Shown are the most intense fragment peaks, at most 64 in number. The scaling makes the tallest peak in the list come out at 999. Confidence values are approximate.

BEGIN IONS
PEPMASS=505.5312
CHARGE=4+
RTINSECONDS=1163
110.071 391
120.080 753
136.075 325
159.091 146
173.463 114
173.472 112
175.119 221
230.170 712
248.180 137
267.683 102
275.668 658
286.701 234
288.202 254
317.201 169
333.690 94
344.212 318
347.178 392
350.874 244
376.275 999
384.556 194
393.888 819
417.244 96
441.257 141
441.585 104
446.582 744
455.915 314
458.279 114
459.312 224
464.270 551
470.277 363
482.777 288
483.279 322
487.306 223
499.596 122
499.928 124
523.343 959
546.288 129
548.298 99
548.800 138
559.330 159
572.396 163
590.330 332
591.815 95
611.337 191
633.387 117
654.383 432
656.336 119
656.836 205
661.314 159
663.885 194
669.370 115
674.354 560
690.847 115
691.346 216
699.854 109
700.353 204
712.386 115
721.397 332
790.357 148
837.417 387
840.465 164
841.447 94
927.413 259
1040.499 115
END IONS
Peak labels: 376.275 = y(1); 523.343 = y(2); 654.383 = y(3); 840.465 = y(4); 663.885 = y(6)++; 721.397 = y(7)++; 344.212 = b(1); 347.178 = b(4)++; 350.874 = b(5)+++; 590.330 = b(6)++; 393.888 = b(6)+++; 455.915 = b(7)+++; 499.596 = b(8)+++; 712.386 = y(7)-H2O++; 459.312 = int. K[TMT6plex]E-CO; 487.306 = int. K[TMT6plex]E; 110.071 = imm H; 120.080 = imm F; 159.091 = imm W; 230.170 = tag ion; 499.928 = b(8)+++ iso1
Peptide call: [TMT6plex]-NPHDK[TMT6plex]EWMFK[TMT6plex]
Assignment confidence: very strong
Mods: a TMT 6/10/11-plex tag on the N-terminus, a TMT 6/10/11-plex tag on K5 and a TMT 6/10/11-plex tag on K10
Elemental formula: C85[13C]12H146N19[15N]3O22S
Calculated mass: 2018.1016 Da
Intensity explained: 47%
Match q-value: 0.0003
Source protein: pH-response regulator protein palC (CTHT_0057520, G0SCK1)
Protein positions: 236-245
Measured neutral mass: 2018.096 Da
Order not shown by the fragments: P2-H3

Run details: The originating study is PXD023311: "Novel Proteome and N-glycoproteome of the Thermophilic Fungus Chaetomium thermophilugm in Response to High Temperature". The specimen is from Thermochaetoides thermophila. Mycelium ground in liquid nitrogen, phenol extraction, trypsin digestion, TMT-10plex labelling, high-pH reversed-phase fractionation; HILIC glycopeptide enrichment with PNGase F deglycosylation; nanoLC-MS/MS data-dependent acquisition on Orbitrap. Recorded for this sample: strain: CGMCC 3.17990; material: mycelium; medium: CCM medium; time: 3 days growth; temperature: 30, 50 and 55 °C mixed in one TMT set; fraction: 11. The sample was digested using trypsin. Fragmentation was carried out by HCD, with Q Exactive Plus as the instrument.